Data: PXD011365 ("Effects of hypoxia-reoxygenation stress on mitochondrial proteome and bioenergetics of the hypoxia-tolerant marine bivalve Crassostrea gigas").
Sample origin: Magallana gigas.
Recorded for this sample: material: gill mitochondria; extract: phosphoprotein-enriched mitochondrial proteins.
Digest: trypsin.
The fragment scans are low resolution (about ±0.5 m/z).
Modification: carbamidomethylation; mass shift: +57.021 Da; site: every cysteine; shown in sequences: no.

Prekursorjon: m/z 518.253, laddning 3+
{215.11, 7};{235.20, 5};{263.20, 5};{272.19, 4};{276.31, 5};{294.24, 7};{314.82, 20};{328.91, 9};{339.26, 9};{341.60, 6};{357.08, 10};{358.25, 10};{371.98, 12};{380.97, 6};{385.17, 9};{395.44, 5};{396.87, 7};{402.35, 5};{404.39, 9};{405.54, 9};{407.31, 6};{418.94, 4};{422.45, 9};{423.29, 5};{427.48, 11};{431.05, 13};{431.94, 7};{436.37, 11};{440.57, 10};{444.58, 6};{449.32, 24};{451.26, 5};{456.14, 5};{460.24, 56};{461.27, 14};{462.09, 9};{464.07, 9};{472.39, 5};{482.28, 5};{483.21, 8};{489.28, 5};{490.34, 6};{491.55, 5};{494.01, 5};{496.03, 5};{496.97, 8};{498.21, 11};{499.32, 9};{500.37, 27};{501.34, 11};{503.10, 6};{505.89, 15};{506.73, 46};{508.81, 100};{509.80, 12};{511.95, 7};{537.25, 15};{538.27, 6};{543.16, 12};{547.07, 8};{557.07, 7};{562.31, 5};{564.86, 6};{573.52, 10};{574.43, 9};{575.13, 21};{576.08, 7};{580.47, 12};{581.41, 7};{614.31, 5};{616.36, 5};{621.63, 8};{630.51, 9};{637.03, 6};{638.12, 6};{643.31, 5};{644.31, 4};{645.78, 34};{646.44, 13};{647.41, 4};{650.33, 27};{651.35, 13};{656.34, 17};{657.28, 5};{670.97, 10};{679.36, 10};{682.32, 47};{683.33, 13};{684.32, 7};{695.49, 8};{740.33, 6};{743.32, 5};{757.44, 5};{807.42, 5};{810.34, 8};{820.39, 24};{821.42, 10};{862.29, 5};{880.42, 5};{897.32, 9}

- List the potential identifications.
  YEHILSQCDIFK
Confidence in the match: 99%
Runners-up: nothing close

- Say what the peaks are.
  y2+: 294.24
b5++: 328.91
y3+: 407.31
b7++: 436.37
y7++: 449.32
y8++: 505.89
b4+: 543.16
b10++: 630.51
b5+: 656.34
b5+ M+1: 657.28
y5+: 682.32
y5+ M+1: 683.33
b6+: 743.32
y6+: 810.34
y7+: 897.32